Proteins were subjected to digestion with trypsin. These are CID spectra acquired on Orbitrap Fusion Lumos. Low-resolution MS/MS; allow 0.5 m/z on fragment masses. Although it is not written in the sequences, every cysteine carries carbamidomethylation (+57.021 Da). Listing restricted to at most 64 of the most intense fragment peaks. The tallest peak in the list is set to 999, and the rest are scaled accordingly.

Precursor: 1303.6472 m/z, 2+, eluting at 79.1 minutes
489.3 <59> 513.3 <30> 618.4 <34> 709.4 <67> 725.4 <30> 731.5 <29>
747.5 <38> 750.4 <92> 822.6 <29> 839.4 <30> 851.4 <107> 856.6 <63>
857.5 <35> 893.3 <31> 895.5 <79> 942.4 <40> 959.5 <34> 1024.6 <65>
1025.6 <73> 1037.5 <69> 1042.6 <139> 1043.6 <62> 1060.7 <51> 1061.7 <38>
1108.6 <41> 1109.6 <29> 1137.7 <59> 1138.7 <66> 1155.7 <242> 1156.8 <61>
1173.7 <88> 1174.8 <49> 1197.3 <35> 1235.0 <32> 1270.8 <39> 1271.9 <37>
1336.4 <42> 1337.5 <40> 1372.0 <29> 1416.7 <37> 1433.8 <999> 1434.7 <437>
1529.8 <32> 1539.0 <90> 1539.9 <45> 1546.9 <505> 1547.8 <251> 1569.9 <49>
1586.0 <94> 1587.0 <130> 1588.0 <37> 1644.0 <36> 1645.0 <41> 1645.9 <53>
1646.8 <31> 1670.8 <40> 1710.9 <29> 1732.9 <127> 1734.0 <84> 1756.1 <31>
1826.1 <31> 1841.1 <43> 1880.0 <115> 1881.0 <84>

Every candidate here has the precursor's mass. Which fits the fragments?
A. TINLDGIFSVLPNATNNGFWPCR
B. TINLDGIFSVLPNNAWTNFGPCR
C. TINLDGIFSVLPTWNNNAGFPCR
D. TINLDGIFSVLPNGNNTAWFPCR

The answer is TINLDGIFSVLPNNAWTNFGPCR, option B. Match counts for b and y ions: 13 for A, 17 for B, 11 for C and 10 for D.

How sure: 0.99
Labelled peaks:
mz,ion
1433.8,y12
1546.9,y13
1434.7,y12 M+1
1547.8,y13 M+1
1155.7,b11-H2O
1042.6,b10-H2O
1732.9,y15
1880.0,y16
851.4,y7
750.4,y6
1173.7,b11
1734.0,y15 M+1
1881.0,y16 M+1
1025.6,y18(2+)
1037.5,y8
709.4,b7-H2O
856.6,b8-H2O
489.3,y4
1645.9,y14
1060.7,b10
1569.9,b15
1174.8,b11 M+1
1108.6,y9
1270.8,b12
1061.7,b10 M+1
1271.9,b12 M+1
1416.7,y12-NH3
618.4,y5-H2O
1529.8,y13-NH3
1646.8,y14 M+1
1756.1,b16
1109.6,y9 M+1